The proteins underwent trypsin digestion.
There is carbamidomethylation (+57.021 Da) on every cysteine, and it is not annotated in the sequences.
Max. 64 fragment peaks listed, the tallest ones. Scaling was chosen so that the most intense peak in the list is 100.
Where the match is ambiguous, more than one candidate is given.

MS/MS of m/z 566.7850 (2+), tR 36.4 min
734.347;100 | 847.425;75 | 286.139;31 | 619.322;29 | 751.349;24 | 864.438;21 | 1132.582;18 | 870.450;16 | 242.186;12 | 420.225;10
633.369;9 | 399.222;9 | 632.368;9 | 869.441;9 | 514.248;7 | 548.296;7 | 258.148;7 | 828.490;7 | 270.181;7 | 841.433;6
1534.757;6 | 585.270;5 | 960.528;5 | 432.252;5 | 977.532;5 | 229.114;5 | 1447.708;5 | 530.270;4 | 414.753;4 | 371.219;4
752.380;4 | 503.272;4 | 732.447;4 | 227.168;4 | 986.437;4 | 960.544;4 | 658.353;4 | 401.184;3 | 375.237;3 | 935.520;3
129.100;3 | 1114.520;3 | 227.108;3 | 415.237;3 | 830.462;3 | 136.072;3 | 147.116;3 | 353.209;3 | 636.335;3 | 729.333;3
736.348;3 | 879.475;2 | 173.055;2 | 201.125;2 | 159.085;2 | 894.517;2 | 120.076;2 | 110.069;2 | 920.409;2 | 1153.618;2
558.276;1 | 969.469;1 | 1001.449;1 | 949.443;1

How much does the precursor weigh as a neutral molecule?
Mass (neutral) 1131.555 Da, computed as (m/z − 1.00728) × 2.

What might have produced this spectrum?
GDILDAQCLK (confidence 99%)

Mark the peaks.
ion	m/z
y1+	147.12
y3+	420.23
y5+	619.32
y6+	734.35
y7+	847.43
y8+	960.53
b2+	173.06
b3+	286.14
b4+	399.22
b5+	514.25
y1-H2O+	129.10
y2-H2O+	242.19
y4-H2O+	530.27
a3+	258.15
prec-NH3++	558.28
DI-CO internal	201.13
DI internal	229.11

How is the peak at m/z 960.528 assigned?
The signal at m/z 960.528 is annotated y8+: the last 8 residues (ILDAQCLK), charge 1+.